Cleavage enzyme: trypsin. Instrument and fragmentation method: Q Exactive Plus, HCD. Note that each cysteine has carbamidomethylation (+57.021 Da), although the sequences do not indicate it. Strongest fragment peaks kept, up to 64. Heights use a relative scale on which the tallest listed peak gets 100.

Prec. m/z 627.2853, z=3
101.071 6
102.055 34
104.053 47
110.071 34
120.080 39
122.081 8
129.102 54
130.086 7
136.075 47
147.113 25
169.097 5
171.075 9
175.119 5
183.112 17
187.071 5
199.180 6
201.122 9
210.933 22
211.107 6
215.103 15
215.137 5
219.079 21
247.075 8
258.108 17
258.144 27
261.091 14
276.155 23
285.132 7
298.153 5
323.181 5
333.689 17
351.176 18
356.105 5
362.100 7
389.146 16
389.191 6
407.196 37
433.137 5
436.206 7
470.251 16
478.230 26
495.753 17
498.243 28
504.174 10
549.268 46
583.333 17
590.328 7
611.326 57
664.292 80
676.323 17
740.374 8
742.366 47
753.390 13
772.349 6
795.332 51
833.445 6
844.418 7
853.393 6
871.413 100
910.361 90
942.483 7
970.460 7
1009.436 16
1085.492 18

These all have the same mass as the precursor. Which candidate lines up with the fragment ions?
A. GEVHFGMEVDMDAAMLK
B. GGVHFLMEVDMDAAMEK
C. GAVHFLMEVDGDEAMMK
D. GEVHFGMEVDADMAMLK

Answer: B
Matching b and y ions: 2 for A, 16 for B, 1 for C and 2 for D.

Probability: 99%
Annotation:
871.413  b8
910.361  y8
664.292  y6
611.326  b6
129.102  y1-H2O
795.332  y7
742.366  b7
104.053  imm M
549.268  y5
120.080  imm F
407.196  y3
102.055  imm E
110.071  imm H
498.243  b5
258.144  y2-H2O
478.230  y4
147.113  y1
276.155  y2
219.079  int DM-CO
1085.492  b10
351.176  b4
258.108  int DAA
583.333  a6
470.251  a5
1009.436  y9
389.146  int MDAA
215.103  int VD
261.091  int ME
247.075  int DM
362.100  int DMD
285.132  int HF
130.086  y1-NH3
436.206  b8++
853.393  b8-H2O
323.181  a4
433.137  int DMDA
187.071  int DA